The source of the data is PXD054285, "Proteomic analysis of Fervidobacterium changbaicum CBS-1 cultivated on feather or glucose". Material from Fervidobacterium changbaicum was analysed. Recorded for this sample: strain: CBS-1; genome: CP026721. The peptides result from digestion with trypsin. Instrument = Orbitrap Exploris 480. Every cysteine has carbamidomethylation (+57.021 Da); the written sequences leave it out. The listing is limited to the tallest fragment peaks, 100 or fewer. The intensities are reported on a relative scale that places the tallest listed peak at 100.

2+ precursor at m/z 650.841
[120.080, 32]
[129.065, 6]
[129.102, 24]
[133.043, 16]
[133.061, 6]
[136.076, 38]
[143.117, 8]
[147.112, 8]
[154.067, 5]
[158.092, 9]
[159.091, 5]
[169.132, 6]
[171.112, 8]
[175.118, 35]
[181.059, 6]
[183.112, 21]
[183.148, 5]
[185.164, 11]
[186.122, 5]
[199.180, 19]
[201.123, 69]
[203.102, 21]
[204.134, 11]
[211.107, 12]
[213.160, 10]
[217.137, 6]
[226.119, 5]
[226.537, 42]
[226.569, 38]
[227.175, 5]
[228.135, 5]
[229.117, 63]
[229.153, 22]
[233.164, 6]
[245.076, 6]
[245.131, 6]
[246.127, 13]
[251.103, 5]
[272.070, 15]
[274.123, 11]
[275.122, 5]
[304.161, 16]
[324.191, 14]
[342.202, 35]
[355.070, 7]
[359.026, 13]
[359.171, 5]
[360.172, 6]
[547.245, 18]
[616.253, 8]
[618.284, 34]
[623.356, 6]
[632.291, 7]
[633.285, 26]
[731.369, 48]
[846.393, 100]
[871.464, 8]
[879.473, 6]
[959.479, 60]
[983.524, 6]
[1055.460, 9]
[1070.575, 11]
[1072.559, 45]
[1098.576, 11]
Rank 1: EVLLDIANEER (confidence 0.90); EVLIDIANEER (confidence 0.10)
Leucine and isoleucine cannot be told apart here.
Mods: none
Formula: C55H93N15O21
Backbone bonds with an ion: 8 of 10
Protein: Rubrerythrin (CBS1_00310, A0ABX5QPG1)
Location: 54-64
Organism: Fervidobacterium changbaicum
Observed mass: 1299.667 Da
Interpreted peaks (first sequence): 158.09 y1-NH3, 175.12 y1, 185.16 VL-CO internal, 199.18 LL-CO internal, 201.12 a2, 211.11 b2-H2O, 213.16 VL internal, 227.18 LL internal, 229.12 b2, 304.16 y2, 324.19 b3-H2O, 342.20 b3, 547.25 y4, 618.28 y5, 731.37 y6, 846.39 y7, 959.48 y8, 1072.56 y9